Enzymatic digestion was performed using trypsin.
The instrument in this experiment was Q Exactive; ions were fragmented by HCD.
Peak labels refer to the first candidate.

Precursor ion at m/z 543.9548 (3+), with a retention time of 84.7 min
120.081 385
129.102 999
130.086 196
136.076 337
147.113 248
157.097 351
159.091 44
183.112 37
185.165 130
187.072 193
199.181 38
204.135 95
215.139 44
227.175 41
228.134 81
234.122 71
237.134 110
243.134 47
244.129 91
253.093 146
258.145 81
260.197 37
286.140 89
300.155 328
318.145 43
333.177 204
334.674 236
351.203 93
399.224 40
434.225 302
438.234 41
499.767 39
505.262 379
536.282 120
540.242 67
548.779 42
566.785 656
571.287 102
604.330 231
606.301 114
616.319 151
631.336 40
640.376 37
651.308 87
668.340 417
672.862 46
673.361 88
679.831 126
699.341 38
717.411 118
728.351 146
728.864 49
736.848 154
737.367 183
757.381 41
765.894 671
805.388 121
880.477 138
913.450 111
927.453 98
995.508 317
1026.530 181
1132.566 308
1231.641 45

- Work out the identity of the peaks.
  147.113: y1
333.177: y3
434.225: y4
505.262: y5
604.330: y6
717.411: y7
880.477: y8
995.508: y9
1132.566: y10
566.785: y10^2
1231.641: y11
616.319: y11^2
672.862: y12^2
765.894: y14^2
157.097: b2
286.140: b3
399.224: b4
913.450: b8
1026.530: b9
130.086: y1-17
244.129: y5-18^2
728.864: y13-17^2
757.381: y14-17^2
129.102: a2
258.145: a3
187.072: internal-GE
215.139: internal-EL-28
237.134: internal-VH
243.134: internal-EL
253.093: internal-HD
300.155: internal-GEL
136.076: imm. Y

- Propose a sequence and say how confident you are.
  VGELVHDYLVATGEK
Match probability: 99%

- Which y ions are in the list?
  y1, y3, y4, y5, y6, y7, y8, y9, y10, y11, y12 and y14.

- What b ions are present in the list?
  b2, b3, b4, b8 and b9.

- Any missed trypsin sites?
  It has none.

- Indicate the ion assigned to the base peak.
  That's a2 at m/z 129.102, in other words the first 2 residues (VG), charge 1+, minus CO.